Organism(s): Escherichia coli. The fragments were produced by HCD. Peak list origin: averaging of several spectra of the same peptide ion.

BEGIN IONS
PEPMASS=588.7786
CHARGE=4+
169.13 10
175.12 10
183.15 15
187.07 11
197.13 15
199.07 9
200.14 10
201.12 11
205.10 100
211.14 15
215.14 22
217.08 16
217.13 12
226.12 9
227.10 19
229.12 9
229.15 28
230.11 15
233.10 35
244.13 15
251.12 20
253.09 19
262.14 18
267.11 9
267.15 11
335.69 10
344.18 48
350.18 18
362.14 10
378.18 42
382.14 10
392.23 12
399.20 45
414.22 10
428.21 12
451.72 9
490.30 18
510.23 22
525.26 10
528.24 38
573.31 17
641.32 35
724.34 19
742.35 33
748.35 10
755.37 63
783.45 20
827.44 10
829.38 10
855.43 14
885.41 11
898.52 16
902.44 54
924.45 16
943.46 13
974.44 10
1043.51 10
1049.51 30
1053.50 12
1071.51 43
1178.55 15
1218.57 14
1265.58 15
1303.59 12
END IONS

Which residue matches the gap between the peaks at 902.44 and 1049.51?
The match is phenylalanine (F): gap 147.07, residue mass 147.07.

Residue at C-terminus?
Lysine [K].

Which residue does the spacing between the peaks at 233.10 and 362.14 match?
The residue matching the gap of 129.04 is glutamate (E), residue mass 129.04.

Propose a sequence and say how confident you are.
TMELNRDNLSEFFNIEHDK (prob. 0.99)

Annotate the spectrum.
262.14 -> y2; 399.20 -> y3; 528.24 -> y4; 641.32 -> y5; 755.37 -> y6; 902.44 -> y7; 451.72 -> y7^2; 1049.51 -> y8; 525.26 -> y8^2; 1178.55 -> y9; 1265.58 -> y10; 233.10 -> b2; 362.14 -> b3; 974.44 -> b8; 1303.59 -> b11; 244.13 -> y2-H2O; 510.23 -> y4-H2O; 885.41 -> y7-NH3; 205.10 -> a2; 199.07 -> int(SE-H2O); 201.12 -> int(LS); 217.08 -> int(SE); 253.09 -> int(HD); 267.11 -> int(EH); 382.14 -> int(EHD)

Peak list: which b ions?
b2, b3, b8 and b11.

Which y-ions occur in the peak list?
y2, y3, y4, y5, y6, y7, y8, y9 and y10.

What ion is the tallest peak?
Identity of m/z 205.10: a2 - the first 2 residues (TM), charge 1+, minus CO.